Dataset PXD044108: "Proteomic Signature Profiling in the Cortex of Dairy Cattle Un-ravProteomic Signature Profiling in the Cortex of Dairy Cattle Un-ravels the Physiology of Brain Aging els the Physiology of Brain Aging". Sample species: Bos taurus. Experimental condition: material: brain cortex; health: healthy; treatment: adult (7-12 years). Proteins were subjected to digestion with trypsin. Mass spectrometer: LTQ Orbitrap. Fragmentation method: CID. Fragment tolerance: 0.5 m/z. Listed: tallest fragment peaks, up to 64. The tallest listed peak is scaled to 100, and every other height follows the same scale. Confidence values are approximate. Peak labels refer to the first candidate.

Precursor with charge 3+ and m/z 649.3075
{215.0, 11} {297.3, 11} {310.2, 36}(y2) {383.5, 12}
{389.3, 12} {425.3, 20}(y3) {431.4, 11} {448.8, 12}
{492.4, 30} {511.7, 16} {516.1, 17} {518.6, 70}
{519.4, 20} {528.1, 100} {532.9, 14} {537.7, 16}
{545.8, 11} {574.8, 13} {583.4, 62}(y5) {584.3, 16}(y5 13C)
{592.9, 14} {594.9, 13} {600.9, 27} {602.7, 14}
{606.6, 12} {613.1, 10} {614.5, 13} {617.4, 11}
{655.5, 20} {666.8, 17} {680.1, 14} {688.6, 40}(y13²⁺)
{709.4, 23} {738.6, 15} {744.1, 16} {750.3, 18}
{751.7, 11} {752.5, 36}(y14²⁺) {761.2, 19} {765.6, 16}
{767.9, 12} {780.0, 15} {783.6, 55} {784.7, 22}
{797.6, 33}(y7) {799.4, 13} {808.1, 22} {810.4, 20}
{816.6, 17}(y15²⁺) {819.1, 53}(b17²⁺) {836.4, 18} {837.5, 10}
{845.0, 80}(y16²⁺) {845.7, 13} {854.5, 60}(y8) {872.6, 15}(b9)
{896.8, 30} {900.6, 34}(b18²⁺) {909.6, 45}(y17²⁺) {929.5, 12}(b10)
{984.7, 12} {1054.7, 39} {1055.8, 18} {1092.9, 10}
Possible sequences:
- GAEGQKPGFGYGGR[+0.9840]ASDYK 0.60
- something else 0.40
Precursor neutral mass: 1944.901 Da